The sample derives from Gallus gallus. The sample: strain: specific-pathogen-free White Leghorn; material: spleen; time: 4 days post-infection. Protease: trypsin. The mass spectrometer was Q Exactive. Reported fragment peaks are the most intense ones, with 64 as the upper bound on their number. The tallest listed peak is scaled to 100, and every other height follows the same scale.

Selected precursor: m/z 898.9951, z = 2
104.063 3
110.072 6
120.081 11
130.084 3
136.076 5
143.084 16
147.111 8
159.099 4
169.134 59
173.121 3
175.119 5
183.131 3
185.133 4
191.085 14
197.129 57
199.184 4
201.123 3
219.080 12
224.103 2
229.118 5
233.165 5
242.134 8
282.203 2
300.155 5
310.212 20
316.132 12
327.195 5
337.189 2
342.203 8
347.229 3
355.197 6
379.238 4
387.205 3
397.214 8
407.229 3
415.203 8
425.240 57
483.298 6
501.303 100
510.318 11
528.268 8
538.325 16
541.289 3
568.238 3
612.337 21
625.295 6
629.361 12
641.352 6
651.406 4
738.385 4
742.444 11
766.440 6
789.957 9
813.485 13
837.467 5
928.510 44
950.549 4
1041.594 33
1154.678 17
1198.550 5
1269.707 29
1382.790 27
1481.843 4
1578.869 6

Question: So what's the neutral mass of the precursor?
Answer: 1795.976 Da, the result of (m/z minus 1.00728) times 2.

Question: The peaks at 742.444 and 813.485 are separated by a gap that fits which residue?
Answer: The spacing of 71.041 matches alanine (A), whose residue mass is 71.037.

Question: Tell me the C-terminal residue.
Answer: K = lysine.

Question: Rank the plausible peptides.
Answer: SMPVLDLIDAIQPGSIK - 0.99

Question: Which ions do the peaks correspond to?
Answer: {"y1": 147.11, "y3": 347.23, "y5": 501.30, "y6": 629.36, "y7": 742.44, "y8": 813.49, "y9": 928.51, "y10": 1041.59, "y11": 1154.68, "y12": 1269.71, "y13": 1382.79, "y14": 1481.84, "y15 2+": 789.96, "b2": 219.08, "b3": 316.13, "b4": 415.20, "y5-H2O": 483.30, "y6-NH3": 612.34, "b6-H2O": 625.30, "b7-H2O": 738.39, "a2": 191.09, "a4": 387.21, "internal-PV-CO": 169.13, "internal-PV": 197.13, "internal-SI": 201.12, "internal-LD": 229.12, "internal-IDA": 300.16, "internal-PVL": 310.21, "internal-LDL": 342.20, "internal-PGSI": 355.20, "internal-PVLD": 425.24, "internal-PVLDL": 538.33, "internal-PVLDLI": 651.41}

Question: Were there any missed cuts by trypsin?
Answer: No missed sites.

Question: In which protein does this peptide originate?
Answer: Lymphocyte cytosolic protein 1 (LCP1, A0A8V0XLM7), residues 585 to 601.

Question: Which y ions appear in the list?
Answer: y1, y3, y5, y6, y7, y8, y9, y10, y11, y12, y13, y14 and y15.